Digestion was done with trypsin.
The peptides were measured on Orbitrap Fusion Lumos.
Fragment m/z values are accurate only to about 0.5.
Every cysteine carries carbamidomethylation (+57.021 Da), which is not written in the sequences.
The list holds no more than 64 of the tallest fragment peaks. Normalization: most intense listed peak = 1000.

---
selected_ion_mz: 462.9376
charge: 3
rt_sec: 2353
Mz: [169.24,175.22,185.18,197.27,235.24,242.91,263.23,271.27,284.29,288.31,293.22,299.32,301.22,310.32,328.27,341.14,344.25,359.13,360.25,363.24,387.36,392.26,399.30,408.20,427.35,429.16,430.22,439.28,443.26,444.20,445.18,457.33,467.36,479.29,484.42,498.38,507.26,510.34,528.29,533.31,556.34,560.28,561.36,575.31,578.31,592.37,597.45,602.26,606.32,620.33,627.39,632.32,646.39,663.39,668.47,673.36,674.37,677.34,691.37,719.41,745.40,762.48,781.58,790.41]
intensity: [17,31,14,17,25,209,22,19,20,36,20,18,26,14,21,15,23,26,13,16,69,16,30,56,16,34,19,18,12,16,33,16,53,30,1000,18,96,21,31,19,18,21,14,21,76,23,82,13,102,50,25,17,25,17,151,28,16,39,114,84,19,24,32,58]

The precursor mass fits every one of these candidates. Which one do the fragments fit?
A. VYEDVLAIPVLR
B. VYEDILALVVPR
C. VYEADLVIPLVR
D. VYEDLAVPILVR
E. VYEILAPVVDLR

A
The matched b and y ions number 16 for A, 7 for B, 12 for C, 11 for D and 6 for E.

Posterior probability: 99%
Identified fragments: 175.22 -> y1 | 288.31 -> y2 | 387.36 -> y3 | 484.42 -> y4 | 242.91 -> y4++ | 597.45 -> y5 | 668.47 -> y6 | 781.58 -> y7 | 263.23 -> b2 | 507.26 -> b4 | 606.32 -> b5 | 719.41 -> b6 | 790.41 -> b7 | 467.36 -> y4-NH3 | 235.24 -> a2 | 479.29 -> a4 | 578.31 -> a5 | 691.37 -> a6